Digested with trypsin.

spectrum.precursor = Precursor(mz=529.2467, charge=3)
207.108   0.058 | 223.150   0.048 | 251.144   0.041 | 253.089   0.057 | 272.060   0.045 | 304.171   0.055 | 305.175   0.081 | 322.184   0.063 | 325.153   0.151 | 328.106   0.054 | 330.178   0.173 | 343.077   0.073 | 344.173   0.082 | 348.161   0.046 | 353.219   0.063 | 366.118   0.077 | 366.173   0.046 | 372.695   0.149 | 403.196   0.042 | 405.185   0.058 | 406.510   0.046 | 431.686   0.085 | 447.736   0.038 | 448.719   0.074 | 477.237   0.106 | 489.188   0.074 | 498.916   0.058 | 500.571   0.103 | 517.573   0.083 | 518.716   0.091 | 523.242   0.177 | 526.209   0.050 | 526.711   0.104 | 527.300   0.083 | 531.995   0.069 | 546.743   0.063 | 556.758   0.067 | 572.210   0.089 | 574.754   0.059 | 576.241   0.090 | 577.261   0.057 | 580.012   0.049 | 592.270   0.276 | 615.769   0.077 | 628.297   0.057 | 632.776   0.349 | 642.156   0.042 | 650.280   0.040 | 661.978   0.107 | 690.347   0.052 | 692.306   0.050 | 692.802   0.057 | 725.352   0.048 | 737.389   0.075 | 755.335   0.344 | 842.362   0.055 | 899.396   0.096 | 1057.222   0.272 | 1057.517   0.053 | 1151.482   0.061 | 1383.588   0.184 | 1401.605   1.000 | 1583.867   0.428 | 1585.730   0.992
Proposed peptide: ALHLDHGSYDGC[Carbamidomethyl]LK
Estimated confidence: secure, 99%
Modifications: carbamidomethylation on C12 | Monoisotopic mass: 1584.7355 Da | Share of listed intensity explained: 56% | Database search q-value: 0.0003 | Cleavage: one end was not made by the enzyme
Annotated peaks: y(4) (477.237); y(5) (592.270); y(6) (755.335); y(7) (842.362); y(8) (899.396); y(9)++ (518.716); y(10) (1151.482); y(10)++ (576.241); y(11)++ (632.776); y(12) (1401.605); b(3) (322.184); b(6)++ (344.173); b(7)++ (372.695); y(3)-NH3 (403.196); y(12)-H2O (1383.588); y(12)-H2O++ (692.306); y(12)-NH3++ (692.802); b(3)-H2O (304.171); b(11)-H2O++ (574.754); precursor-H2O+++ (523.242); precursor (1585.730); internal-HLD (366.173)